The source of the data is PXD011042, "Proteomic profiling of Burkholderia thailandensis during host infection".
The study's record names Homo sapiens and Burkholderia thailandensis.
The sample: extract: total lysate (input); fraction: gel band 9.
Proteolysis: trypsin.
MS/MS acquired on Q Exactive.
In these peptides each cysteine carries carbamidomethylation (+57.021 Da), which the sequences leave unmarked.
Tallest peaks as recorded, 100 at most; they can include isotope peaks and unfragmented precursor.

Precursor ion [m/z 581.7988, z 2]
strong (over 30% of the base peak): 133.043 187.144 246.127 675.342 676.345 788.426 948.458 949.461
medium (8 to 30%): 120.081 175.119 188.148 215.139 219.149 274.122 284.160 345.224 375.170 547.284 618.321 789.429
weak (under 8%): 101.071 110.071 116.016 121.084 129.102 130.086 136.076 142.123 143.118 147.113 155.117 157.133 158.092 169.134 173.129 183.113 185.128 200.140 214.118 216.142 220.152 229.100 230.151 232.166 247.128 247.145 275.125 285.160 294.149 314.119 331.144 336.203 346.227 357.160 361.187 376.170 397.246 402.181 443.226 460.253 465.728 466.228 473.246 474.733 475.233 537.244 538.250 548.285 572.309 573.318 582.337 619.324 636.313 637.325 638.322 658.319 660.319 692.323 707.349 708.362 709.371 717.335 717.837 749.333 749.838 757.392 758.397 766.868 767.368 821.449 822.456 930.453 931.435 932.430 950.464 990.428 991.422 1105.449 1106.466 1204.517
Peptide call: TICLGASDGLR
Confidence: 0.99
Close rivals: nothing close
Formula: C47H83N15O17S
Mass error: +1.6 ppm
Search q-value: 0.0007
Protein: ATP synthase subunit beta 1 (atpD1, Q2STE9)
Protein's organism: Burkholderia thailandensis
Neutral mass: 1161.583 Da
Peaks accounted for: imm(C(cam)) (133.043), y1-NH3 (158.092), y1 (175.119), a2 (187.144), a2 iso1 (188.148), b2 (215.139), b2 iso1 (216.142), internal IC-CO (246.127), internal IC-CO iso1 (247.128), internal IC (274.122), internal IC iso1 (275.125), internal CLG (331.144), y3 (345.224), y3 iso1 (346.227), b3-H2O (357.160), b3 (375.170), b3 iso1 (376.170), internal CLGA (402.181), y4-NH3 (443.226), y4 (460.253), y9-H2O 2+ (465.728), y9-H2O 2+ iso1 (466.228), y9 2+ (474.733), y9 2+ iso1 (475.233), y5 (547.284), y5 iso1 (548.285), y6 (618.321), y6 iso1 (619.324), y7-NH3 (658.319), y7 (675.342), y7 iso1 (676.345), y8 (788.426), y8 iso1 (789.429), y9-H2O (930.453), y9-NH3 (931.435), y9-NH3 iso1 (932.430), y9 (948.458), y9 iso1 (949.461), y9 iso2 (950.464)